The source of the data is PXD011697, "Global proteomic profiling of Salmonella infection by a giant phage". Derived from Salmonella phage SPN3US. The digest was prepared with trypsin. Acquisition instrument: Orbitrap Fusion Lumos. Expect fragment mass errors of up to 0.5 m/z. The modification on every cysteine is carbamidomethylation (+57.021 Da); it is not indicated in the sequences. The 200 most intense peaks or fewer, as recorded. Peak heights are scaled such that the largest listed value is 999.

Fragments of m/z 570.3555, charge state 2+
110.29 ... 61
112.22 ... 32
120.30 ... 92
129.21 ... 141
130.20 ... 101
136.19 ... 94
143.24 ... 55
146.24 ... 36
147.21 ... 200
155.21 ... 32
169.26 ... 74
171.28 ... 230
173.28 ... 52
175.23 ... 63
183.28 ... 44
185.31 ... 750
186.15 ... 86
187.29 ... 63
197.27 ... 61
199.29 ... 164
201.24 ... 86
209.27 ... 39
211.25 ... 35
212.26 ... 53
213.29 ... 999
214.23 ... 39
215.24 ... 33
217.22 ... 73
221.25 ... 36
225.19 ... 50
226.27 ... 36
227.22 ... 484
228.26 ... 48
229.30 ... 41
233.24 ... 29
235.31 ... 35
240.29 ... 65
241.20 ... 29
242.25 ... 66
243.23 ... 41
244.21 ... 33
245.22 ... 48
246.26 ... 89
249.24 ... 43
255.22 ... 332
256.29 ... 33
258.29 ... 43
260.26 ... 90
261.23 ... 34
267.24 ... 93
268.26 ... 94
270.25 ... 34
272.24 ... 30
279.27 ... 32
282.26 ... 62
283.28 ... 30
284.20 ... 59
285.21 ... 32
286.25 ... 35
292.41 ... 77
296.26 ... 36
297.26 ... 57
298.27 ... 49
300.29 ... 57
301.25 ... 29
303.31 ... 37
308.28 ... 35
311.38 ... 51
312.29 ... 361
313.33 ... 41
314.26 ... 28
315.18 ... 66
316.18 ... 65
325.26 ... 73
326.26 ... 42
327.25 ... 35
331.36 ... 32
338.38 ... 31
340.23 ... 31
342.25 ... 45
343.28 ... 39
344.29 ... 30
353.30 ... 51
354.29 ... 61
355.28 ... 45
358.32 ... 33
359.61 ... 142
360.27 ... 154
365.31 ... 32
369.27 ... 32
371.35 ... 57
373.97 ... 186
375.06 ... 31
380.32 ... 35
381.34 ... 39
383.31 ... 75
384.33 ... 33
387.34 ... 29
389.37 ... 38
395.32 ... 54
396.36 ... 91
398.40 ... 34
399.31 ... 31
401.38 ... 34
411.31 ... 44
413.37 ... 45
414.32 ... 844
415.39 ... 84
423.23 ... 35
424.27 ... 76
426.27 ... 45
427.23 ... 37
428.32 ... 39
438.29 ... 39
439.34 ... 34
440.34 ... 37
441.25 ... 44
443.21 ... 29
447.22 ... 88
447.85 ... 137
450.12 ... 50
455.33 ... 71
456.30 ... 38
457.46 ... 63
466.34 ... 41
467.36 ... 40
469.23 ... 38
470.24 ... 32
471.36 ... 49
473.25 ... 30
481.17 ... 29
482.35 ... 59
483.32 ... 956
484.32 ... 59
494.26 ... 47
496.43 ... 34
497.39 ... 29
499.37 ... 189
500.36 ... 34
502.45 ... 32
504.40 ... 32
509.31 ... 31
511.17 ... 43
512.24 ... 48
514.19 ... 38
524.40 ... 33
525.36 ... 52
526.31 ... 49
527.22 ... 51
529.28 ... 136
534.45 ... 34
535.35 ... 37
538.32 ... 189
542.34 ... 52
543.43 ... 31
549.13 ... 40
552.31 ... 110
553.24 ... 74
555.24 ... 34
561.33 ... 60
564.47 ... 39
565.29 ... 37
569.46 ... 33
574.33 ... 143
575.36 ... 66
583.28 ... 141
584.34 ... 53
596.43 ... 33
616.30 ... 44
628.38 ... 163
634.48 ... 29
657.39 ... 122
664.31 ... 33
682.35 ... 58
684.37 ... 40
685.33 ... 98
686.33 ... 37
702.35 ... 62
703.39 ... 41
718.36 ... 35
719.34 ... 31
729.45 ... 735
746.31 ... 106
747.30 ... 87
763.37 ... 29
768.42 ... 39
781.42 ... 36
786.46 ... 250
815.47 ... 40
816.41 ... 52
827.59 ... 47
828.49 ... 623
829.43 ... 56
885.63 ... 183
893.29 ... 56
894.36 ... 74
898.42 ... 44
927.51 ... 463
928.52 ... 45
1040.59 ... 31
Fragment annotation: y1-H2O 129.21, y1 147.21, a2 185.31, b2 213.29, y2 246.26, b3 312.29, a4 383.31, y4-H2O 396.36, b4 411.31, y4 414.32, y4 13C 415.39, y5 529.28, y6 628.38, y7 729.45, y8 828.49, y8 13C 829.43, y9 927.51, y9 13C 928.52
Rank 1: VLVVTVDPAVK
Match probability: 0.99
PTMs: none | Elemental formula: C53H94N12O15 | Monoisotopic mass: 1138.6962 Da | Error: +0.3 ppm | Explained intensity: 33% | Precursor neutral mass: 1138.696 Da | Order taken from the database: V1-L2, P8-A9